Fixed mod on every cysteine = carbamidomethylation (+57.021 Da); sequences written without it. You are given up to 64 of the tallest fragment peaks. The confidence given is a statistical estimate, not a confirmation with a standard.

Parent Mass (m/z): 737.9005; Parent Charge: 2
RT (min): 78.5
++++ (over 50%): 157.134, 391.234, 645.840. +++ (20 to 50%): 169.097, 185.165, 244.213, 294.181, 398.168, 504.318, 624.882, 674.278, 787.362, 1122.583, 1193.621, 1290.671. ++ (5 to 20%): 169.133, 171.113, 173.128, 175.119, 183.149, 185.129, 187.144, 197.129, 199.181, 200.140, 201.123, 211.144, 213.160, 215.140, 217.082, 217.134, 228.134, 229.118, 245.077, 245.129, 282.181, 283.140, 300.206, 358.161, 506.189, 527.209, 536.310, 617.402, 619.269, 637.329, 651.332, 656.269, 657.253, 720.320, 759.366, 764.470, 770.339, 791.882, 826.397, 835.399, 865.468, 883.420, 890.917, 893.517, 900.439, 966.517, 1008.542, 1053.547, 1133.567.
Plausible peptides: {"ALPANDEFILPFK": "99%"}
Modifications: none; Calculated monoisotopic mass: 1473.7868 Da; Mass error: -0.2 ppm; Bonds covered: 10 of 12; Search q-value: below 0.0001; Protein match: Uncharacterized protein (EHI_098390, C4LXC1); Location: 330-342; Species: Entamoeba histolytica; Observed mass: 1473.786 Da; Order not fixed by the main ion series: A1-L2, F12-K13
Interpreted peaks:
m/z 157.134: a2
m/z 169.097: PA internal
m/z 183.149: LP-CO internal
m/z 185.129: b2
m/z 211.144: LP internal
m/z 217.082: DE-CO internal
m/z 217.134: PF-CO internal
m/z 245.077: DE internal
m/z 245.129: PF internal
m/z 282.181: b3
m/z 283.140: PAN internal
m/z 294.181: y2
m/z 391.234: y3
m/z 398.168: PAND internal
m/z 504.318: y4
m/z 506.189: NDEF internal
m/z 527.209: PANDE internal
m/z 617.402: y5
m/z 637.329: y11-NH3²⁺
m/z 645.840: y11²⁺
m/z 674.278: PANDEF internal
m/z 764.470: y6
m/z 893.517: y7
m/z 1008.542: y8
m/z 1122.583: y9
m/z 1193.621: y10
m/z 1290.671: y11

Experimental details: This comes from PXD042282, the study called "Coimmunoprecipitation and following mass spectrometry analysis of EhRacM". Organism(s): Entamoeba histolytica HM-1:IMSS. The study asks which proteins bind the Rho small GTPase EhRacM, a negative regulator of macropinocytosis in Entamoeba histolytica. HA-tagged EhRacM and an empty HA vector (mock) were expressed in trophozoites, crosslinked, and immunoprecipitated with anti-HA. Three independent co-IP pairs were analysed by shotgun proteomics. The sample: strain: HM-1:IMSS; material: trophozoites; genotype: HA-EhRacM overexpression; treatment: DSP crosslinking; medium: BIS medium; extract: anti-HA co-immunoprecipitation eluate. Digested with trypsin. The instrument used was Orbitrap Fusion Lumos.